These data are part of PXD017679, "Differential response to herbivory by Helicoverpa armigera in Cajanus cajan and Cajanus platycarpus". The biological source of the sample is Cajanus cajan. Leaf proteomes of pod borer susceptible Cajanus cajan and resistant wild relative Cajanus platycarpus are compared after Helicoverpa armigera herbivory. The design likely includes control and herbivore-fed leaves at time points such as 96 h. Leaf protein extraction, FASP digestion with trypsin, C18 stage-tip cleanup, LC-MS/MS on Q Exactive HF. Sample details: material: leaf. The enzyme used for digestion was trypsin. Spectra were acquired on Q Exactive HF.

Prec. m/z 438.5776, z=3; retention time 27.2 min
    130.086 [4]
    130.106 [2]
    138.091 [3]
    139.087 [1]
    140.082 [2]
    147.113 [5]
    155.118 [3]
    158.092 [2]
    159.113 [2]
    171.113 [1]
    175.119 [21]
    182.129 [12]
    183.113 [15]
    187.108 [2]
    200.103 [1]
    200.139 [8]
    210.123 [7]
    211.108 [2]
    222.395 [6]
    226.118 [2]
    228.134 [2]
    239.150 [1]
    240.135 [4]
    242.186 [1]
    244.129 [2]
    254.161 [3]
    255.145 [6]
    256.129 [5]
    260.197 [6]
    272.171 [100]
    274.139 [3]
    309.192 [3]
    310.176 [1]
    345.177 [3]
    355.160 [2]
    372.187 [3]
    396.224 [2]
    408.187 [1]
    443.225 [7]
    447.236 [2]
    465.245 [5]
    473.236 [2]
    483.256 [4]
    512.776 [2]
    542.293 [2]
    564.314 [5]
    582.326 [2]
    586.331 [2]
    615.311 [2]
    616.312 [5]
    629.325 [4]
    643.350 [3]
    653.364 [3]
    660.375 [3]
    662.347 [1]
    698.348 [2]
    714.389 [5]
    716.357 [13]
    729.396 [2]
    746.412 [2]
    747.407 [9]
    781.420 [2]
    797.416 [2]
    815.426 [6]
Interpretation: SVVQSAVAK[+43.0058]EPR, 0.35; else another sequence or form, 0.65
Peak identities: y1 175.119, y2 272.171, y5 643.350, y10++ 564.314, b2 187.108, y1-NH3 158.092, y2-H2O 254.161, y2-NH3 255.145, b4-H2O 396.224, b5-H2O 483.256, b7-H2O 653.364, b10-H2O++ 512.776, a2 159.113, internal AV 171.113, internal VQ-CO 200.139, internal VQ 228.134, internal AK[+43.0058]E 372.187